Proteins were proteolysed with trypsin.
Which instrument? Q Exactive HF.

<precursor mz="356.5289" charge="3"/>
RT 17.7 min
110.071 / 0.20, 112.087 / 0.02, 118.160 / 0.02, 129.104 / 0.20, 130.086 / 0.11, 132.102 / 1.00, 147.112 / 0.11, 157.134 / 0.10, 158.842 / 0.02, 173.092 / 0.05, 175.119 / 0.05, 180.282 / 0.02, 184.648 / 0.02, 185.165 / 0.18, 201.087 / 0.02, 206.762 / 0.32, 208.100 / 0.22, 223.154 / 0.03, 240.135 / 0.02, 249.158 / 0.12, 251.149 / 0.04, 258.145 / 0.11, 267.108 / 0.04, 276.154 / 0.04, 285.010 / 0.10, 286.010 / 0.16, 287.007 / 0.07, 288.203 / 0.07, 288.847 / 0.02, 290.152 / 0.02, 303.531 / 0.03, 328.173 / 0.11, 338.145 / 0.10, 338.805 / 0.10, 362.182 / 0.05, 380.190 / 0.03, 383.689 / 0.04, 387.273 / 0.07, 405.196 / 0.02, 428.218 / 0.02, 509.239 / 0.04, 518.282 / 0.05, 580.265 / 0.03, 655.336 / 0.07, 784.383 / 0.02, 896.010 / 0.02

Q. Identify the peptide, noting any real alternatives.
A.
* VLAEHLEEK 0.99

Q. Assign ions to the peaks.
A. 110.071 -> imm(H), 129.104 -> y1-H2O, 185.165 -> a2, 328.173 -> y5++, 147.112 -> y1, 130.086 -> y1-NH3, 258.145 -> y2-H2O, 338.145 -> internal AEH, 655.336 -> y5, 362.182 -> internal EHL-H2O, 518.282 -> y4, 276.154 -> y2, 383.689 -> y6-H2O++, 380.190 -> internal EHL, 784.383 -> y6, 405.196 -> y3, 428.218 -> y7++

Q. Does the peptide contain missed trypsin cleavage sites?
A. Zero missed sites.